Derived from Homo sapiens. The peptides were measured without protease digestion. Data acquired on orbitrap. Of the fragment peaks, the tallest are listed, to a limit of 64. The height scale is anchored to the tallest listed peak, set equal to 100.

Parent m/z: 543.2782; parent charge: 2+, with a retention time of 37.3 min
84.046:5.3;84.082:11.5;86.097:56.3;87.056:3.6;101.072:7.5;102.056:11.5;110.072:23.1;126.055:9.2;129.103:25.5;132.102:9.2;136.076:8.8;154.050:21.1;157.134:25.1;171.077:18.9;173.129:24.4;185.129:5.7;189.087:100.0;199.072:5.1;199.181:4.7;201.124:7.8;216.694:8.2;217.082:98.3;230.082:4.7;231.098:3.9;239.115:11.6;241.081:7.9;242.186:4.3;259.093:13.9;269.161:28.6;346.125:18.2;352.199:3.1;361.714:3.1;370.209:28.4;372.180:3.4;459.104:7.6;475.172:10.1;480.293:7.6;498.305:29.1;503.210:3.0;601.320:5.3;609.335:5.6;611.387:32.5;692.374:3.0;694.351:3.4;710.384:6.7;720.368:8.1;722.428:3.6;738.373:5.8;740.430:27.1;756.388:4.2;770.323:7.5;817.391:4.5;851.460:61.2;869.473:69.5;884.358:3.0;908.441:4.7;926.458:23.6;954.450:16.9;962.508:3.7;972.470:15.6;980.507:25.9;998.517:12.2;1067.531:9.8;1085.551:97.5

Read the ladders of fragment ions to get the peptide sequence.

The neutral mass calculated from the precursor m/z 543.2782 and charge 2+ is 1084.542 Da.

y series, C-terminal residue first, counted from water plus a proton (19.018):
y1 132.102: +113.084 = L/I
y2 269.161: +137.059 = H
y3 370.209: +101.048 = T
y4 498.305: +128.096 = K
y5 611.387: +113.082 = L/I
y6 740.430: +129.043 = E
y7 869.473: +129.043 = E
y8 998.517: +129.044 = E
Intact peptide (MH+) less the final y ion: 87.03 = S

b-ion series, N-terminus onward, starting at 1.007 (a proton):
b2 217.082: +216.075 = a gap, perhaps C + L/I, or D + T, or E + S
b3 346.125: +129.043 = E
b4 475.172: +129.047 = E
b 817.391: +342.219 = an unread stretch
b 954.450: +137.059 = H
Subtract the last b ion from the whole peptide (MH+, less water): 113.09 = L/I

The peptide SEEELKTHI is the match, with a theoretical mass of 1084.540 Da. Telling L from I takes more than these masses.

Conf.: almost certain
Peak labels: y1 = 132.10 | y2 = 269.16 | y3 = 370.21 | y4 = 498.31 | y5 = 611.39 | y6 = 740.43 | y7 = 869.47 | y8 = 998.52 | b2 = 217.08 | b3 = 346.13 | b4 = 475.17 | b7 = 817.39 | b8 = 954.45 | y3-H2O = 352.20 | y4-H2O = 480.29 | y6-H2O++ = 361.71 | y7-H2O = 851.46 | y8-H2O = 980.51 | b2-H2O = 199.07 | a2 = 189.09 | a8 = 926.46 | precursor = 1085.55 | internal EE-CO = 231.10 | internal TH = 239.12 | internal EE-H2O = 241.08 | internal LK = 242.19 | internal EE = 259.09 | internal EEL = 372.18 | imm. E-H2O = 84.05 | imm. K-NH3 = 84.08 | imm. L/I = 86.10 | imm. E = 102.06 | imm. H = 110.07